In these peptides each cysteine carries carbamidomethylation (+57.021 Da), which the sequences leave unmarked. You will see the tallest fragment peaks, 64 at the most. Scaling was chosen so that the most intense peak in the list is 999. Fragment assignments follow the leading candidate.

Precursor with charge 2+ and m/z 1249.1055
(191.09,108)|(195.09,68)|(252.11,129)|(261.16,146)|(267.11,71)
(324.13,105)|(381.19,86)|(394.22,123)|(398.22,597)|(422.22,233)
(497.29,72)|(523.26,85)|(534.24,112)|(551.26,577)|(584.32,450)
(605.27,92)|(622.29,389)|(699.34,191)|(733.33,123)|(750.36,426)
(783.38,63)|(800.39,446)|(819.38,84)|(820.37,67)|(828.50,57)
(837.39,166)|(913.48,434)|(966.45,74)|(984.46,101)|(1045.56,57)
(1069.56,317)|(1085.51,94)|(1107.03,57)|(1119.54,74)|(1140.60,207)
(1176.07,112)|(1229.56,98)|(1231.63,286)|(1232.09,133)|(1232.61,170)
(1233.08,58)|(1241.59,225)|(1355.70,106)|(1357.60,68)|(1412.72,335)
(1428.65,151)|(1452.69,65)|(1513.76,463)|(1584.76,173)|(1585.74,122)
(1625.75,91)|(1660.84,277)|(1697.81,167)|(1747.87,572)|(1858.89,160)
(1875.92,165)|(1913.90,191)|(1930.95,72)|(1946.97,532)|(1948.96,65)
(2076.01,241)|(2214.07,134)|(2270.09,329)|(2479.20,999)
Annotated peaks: 261.16 -> y2, 398.22 -> y3, 497.29 -> y4, 584.32 -> y5, 699.34 -> y6, 800.39 -> y7, 913.48 -> y8, 1069.56 -> y10, 1140.60 -> y11, 1355.70 -> y13, 1412.72 -> y14, 1513.76 -> y15, 1660.84 -> y16, 1747.87 -> y17, 1875.92 -> y18, 1946.97 -> y19, 2076.01 -> y20, 1107.03 -> y21++, 2270.09 -> y22, 422.22 -> b4, 551.26 -> b5, 622.29 -> b6, 750.36 -> b7, 837.39 -> b8, 984.46 -> b9, 1085.51 -> b10, 1229.56 -> b12, 1357.60 -> b13, 1428.65 -> b14, 1584.76 -> b16, 1697.81 -> b17, 1913.90 -> b19, 1176.07 -> b23++, 381.19 -> y3-NH3, 1858.89 -> y18-NH3, 534.24 -> b5-NH3, 605.27 -> b6-NH3, 733.33 -> b7-NH3, 819.38 -> b8-H2O, 820.37 -> b8-NH3, 966.45 -> b9-H2O, 394.22 -> a4, 523.26 -> a5, 195.09 -> internal-GH, 252.11 -> internal-HN, 267.11 -> internal-HE, 324.13 -> internal-GHE
Best hit: NLGHEAQSFTGSQAGVITDSVHNK [99%]
Elemental formula: C105H165N33O38; Monoisotopic mass: 2496.1993 Da; Bonds covered: 21 of 23; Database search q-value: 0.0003; Protein match: Aspartokinase (ask1, A0ABY3Z3I3); Location: 87-110; Taxon: Streptomyces rimosus; Precursor neutral mass: 2496.196 Da

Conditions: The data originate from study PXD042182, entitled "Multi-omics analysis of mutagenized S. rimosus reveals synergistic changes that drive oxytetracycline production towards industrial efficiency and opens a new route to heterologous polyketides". The biological material was derived from Streptomyces rimosus subsp. rimosus. Recorded for this sample: material: cells. Peptides were produced with trypsin as the protease. The peptides were measured on Q Exactive HF. Processing: isotope clusters collapsed and converted to charge 1; other peaks left as measured.